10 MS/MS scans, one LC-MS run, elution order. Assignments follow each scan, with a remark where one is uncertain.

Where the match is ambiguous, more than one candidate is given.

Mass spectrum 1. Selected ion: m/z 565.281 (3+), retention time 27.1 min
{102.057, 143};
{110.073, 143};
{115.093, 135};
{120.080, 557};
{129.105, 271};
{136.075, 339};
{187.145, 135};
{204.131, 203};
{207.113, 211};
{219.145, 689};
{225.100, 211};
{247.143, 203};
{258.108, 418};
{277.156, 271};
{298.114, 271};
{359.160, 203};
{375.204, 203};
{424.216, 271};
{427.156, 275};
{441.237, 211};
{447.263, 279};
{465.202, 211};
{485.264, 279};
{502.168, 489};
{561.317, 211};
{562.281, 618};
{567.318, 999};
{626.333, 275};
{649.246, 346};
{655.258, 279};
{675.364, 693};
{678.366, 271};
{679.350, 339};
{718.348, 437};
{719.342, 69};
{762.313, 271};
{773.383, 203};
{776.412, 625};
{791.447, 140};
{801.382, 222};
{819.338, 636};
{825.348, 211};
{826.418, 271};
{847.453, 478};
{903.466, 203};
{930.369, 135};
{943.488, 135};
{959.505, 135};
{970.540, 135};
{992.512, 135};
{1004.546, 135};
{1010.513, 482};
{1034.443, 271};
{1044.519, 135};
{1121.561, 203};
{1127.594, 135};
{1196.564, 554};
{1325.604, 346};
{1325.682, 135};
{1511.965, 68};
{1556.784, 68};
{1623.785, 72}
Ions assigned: -
Candidates, best first: unknown

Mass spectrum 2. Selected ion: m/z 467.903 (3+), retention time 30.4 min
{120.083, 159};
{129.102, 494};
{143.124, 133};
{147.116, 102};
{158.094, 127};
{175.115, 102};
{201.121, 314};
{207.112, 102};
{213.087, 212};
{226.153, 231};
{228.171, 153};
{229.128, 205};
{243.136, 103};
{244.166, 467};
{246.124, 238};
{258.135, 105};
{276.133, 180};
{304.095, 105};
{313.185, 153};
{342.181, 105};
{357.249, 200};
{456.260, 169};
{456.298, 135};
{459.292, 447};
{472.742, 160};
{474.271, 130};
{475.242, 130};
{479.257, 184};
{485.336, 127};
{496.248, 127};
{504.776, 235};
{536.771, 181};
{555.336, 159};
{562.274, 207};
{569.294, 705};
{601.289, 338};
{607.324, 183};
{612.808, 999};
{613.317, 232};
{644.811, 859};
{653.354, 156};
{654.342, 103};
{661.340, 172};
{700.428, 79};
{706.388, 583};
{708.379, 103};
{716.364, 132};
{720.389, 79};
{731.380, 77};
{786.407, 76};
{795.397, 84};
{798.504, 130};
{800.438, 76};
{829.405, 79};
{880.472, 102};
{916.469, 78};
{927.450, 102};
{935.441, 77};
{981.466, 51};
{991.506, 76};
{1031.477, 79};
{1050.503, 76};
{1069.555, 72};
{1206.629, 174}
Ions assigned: -
Candidates, best first: no confident match

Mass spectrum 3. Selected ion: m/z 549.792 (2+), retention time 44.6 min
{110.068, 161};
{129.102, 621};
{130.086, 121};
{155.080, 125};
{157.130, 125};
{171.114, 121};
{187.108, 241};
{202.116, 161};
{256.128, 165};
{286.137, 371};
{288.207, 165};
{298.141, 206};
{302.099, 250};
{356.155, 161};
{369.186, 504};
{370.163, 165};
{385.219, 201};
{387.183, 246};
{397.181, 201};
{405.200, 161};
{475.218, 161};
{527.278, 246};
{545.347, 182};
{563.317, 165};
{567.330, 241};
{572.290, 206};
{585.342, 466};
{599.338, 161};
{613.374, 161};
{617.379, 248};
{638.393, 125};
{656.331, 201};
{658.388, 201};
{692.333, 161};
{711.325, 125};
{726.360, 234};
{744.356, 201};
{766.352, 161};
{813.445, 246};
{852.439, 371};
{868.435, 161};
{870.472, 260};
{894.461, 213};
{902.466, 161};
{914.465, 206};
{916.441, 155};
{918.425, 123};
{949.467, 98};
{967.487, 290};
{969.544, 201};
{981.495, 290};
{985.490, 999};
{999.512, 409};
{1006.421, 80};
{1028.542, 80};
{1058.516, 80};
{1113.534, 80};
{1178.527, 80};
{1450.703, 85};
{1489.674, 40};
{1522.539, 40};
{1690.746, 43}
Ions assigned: -
Candidates, best first: no peptide assigned

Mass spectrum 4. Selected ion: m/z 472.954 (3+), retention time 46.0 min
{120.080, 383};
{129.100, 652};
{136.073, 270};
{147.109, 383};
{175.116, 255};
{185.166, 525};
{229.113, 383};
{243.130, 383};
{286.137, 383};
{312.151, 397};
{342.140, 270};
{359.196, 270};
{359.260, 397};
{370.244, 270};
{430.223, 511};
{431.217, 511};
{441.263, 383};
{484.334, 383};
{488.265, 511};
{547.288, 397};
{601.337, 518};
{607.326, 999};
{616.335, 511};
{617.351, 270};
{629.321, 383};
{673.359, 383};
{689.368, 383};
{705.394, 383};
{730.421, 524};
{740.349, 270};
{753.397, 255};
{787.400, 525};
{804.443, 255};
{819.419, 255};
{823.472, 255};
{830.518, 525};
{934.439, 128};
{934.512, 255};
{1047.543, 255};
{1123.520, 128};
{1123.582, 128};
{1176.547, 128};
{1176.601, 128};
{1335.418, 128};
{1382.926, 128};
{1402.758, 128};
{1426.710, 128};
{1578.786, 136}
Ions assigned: -
Candidates, best first: none found

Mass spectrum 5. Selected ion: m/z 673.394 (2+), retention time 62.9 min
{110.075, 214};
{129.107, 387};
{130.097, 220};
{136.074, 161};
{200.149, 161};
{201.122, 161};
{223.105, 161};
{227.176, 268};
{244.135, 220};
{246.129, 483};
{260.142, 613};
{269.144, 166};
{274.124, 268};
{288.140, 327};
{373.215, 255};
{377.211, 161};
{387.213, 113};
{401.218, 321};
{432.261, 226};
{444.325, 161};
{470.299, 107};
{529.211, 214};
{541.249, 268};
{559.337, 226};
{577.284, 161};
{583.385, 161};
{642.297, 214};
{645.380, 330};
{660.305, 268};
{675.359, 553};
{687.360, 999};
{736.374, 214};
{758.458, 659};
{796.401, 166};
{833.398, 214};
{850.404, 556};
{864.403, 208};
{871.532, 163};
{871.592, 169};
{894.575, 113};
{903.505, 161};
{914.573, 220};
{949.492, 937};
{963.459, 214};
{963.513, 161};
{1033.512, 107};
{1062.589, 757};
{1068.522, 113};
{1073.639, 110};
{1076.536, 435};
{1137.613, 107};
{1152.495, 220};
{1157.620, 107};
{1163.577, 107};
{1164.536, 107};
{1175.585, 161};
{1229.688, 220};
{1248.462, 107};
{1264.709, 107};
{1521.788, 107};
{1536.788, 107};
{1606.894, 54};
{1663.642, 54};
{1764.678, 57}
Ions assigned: -
Candidates, best first: none found

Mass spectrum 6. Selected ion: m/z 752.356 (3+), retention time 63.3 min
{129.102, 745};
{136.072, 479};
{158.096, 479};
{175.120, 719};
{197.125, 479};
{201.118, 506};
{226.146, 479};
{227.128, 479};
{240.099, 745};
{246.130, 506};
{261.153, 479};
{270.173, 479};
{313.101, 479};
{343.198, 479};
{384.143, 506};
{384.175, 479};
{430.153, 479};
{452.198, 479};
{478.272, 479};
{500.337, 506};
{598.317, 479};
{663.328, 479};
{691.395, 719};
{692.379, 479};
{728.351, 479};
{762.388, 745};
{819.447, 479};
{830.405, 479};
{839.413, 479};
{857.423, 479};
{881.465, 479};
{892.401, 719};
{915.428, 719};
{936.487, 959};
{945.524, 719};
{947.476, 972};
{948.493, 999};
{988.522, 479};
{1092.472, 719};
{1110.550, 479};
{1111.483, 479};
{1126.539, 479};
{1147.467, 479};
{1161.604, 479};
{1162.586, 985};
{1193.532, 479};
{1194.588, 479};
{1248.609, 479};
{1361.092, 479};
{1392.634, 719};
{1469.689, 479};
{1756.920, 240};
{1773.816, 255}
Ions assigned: -
Candidates, best first: unidentified

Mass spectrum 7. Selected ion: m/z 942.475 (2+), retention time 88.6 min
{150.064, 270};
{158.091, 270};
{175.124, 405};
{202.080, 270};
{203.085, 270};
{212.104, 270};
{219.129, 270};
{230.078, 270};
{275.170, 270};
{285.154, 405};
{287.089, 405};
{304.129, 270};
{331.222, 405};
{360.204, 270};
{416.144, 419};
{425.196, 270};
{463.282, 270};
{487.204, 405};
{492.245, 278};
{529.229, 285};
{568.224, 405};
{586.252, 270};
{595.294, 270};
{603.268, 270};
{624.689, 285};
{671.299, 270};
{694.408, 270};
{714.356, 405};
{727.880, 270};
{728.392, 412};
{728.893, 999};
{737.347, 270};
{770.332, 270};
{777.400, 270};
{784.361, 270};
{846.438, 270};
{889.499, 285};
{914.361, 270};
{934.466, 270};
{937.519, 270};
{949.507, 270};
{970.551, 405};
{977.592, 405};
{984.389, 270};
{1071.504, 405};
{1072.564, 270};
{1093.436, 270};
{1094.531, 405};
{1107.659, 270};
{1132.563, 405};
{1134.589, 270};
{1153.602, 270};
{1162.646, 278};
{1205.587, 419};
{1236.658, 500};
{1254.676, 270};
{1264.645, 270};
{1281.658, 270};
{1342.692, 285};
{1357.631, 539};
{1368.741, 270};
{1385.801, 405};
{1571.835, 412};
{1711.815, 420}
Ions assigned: -
Candidates, best first: no peptide assigned

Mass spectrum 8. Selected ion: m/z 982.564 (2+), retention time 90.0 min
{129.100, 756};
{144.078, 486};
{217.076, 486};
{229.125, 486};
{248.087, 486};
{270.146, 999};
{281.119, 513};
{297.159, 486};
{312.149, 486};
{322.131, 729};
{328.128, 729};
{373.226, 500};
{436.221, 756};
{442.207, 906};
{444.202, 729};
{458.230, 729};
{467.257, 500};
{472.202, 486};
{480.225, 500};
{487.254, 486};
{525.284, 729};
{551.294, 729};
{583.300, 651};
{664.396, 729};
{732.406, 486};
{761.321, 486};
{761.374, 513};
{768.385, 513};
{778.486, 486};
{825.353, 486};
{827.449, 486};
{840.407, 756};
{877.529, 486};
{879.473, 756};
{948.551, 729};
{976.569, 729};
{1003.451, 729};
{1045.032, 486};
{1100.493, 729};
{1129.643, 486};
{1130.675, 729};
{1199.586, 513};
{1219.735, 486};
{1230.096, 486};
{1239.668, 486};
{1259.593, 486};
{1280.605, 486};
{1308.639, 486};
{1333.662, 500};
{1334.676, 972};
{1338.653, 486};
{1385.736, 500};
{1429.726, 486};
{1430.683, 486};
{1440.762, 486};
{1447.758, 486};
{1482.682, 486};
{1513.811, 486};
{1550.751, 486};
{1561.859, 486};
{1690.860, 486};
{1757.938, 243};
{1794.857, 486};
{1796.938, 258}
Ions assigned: -
Candidates, best first: not identified

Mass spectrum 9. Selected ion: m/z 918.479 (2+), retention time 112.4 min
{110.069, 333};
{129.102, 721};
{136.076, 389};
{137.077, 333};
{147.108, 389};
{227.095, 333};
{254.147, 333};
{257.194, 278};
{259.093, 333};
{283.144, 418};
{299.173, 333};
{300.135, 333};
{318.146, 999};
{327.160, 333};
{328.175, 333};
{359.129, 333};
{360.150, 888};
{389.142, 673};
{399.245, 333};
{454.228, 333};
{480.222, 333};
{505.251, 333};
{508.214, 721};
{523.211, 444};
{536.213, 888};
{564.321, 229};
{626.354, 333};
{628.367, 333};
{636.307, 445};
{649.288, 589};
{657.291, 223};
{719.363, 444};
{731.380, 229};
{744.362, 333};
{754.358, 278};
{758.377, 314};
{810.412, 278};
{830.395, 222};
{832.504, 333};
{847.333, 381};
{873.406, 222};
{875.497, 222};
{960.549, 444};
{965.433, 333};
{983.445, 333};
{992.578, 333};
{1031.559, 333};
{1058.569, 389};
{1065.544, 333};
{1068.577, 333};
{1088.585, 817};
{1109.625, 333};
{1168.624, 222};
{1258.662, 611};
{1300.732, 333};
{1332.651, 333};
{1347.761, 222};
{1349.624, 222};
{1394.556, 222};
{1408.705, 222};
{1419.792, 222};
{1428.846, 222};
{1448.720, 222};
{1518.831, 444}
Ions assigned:
b4 536.213
y11 1088.585
y1-H2O 129.102
a4 508.214
b3 389.142
b5 649.288
y6 719.363
imm(Y) 136.076
y10 1031.559
y13 1300.732
Candidates, best first:
- [Gln->pyro-Glu]-QNYFLVGAGAIGC[Carbamidomethyl]ELLK	65%
- something else	35%

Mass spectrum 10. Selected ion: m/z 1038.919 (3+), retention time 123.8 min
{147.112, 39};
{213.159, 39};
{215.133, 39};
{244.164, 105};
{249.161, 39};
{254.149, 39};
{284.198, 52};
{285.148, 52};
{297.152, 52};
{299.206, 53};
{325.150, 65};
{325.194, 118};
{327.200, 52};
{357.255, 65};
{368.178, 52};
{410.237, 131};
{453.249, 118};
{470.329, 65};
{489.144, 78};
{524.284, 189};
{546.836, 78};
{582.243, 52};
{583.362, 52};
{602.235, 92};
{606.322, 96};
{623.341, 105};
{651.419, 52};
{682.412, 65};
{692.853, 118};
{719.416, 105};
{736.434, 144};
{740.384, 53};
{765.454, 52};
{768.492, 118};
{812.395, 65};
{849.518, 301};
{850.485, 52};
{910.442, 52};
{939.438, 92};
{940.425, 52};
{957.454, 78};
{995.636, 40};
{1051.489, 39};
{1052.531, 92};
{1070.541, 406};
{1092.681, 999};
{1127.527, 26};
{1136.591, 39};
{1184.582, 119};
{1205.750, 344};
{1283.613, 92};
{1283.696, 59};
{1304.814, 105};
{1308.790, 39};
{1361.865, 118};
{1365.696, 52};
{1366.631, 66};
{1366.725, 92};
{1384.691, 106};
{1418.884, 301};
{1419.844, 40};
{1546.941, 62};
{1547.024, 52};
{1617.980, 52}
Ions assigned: -
Candidates, best first: unassigned

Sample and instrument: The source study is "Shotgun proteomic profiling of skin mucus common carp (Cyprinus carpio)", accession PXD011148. Species: Cyprinus carpio. The study examines how common carp skin mucus proteins change after exposure to the ciliate parasite Ichthyophthirius multifiliis. Fish were exposed by cohabitation with naturally infected gourami, and their skin mucus was sampled at 1 and 9 days post-exposure, alongside non-exposed controls (3 fish per group). Sample conditions: material: skin mucus; treatment: non-exposed control; group: non-exposed control. The digestion used trypsin. The spectra were recorded on TripleTOF 5600.